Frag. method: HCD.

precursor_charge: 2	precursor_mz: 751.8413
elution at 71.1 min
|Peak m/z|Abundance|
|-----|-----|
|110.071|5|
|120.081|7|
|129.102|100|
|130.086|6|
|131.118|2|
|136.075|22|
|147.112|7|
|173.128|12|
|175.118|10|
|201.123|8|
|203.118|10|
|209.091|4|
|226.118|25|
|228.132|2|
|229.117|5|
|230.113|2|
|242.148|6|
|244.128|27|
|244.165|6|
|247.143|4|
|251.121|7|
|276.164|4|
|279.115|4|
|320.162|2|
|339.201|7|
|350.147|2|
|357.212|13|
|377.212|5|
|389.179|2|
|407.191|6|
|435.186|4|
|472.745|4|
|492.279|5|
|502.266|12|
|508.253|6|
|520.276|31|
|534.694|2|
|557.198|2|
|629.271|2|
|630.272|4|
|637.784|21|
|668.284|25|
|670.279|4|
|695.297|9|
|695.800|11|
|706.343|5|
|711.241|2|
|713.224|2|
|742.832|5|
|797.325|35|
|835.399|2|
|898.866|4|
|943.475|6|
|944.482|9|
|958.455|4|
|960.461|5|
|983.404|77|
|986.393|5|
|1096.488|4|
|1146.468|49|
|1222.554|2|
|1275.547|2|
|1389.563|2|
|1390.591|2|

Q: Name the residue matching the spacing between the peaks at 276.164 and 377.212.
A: For a gap of 101.048, the match is threonine (T), with residue mass 101.048.

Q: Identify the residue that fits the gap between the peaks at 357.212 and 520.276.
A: The difference is 163.064, which corresponds to tyrosine (Y), residue mass 163.063.

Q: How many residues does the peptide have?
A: 11 residues in total.

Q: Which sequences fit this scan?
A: IDKYWEC[Carbamidomethyl]MTTR (confidence 99%)

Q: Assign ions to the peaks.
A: imm. Y (136.08), y1 (175.12), a2 (201.12), b2 (229.12), int. DK (244.13), y2 (276.16), b3-H2O (339.20), int. YW (350.15), b3 (357.21), y3 (377.21), int. DKY (407.19), a4 (492.28), b4-H2O (502.27), y4 (508.25), b4 (520.28), y9-NH3++ (629.27), y9++ (637.78), y5 (668.28), y10++ (695.30), y10++ isotope (695.80), prec-H2O++ (742.83), y6 (797.33), b6 (835.40), y7 (983.40), y8 (1146.47)